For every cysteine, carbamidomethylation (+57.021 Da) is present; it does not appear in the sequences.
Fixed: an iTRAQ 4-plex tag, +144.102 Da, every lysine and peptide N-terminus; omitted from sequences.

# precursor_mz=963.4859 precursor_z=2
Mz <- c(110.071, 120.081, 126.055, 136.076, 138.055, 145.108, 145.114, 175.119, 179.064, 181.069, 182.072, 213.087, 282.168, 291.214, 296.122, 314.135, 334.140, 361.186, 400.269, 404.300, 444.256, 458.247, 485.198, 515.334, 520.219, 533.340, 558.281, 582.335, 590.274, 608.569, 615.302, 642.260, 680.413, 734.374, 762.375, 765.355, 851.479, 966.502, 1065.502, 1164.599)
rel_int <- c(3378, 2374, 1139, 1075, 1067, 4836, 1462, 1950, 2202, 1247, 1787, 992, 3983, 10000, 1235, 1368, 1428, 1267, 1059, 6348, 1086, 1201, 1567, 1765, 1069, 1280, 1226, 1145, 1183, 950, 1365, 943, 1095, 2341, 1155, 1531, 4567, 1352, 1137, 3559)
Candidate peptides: {"HFEGFPTDGNFELK": "almost certain"}
Modified residues: only the fixed ones
Formula: C84[13C]6H128N20[15N]2O25
Precursor mass error: +0.5 ppm
Share of listed intensity explained: 69%
Bond coverage: 10 of 13
Source protein: Prostaglandin reductase 1 (Ptgr1, Q91YR9)
Protein positions: 12-25
Species: Mus musculus
Marked peaks: 110.071 = imm(H), 120.081 = imm(F), 145.108 = intact tag, 282.168 = b1, 291.214 = y1, 296.122 = int PTD-H2O, 314.135 = int PTD, 334.140 = int FEG, 404.300 = y2, 485.198 = int PTDGN, 515.334 = y3-H2O, 533.340 = y3, 558.281 = b3, 615.302 = b4, 680.413 = y4, 734.374 = a5, 762.375 = b5, 851.479 = y6, 966.502 = y7, 1164.599 = y9

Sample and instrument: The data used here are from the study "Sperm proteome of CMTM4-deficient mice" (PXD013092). The sample material stems from Mus musculus. The protein sample was treated with trypsin for digestion. The data come from Q Exactive.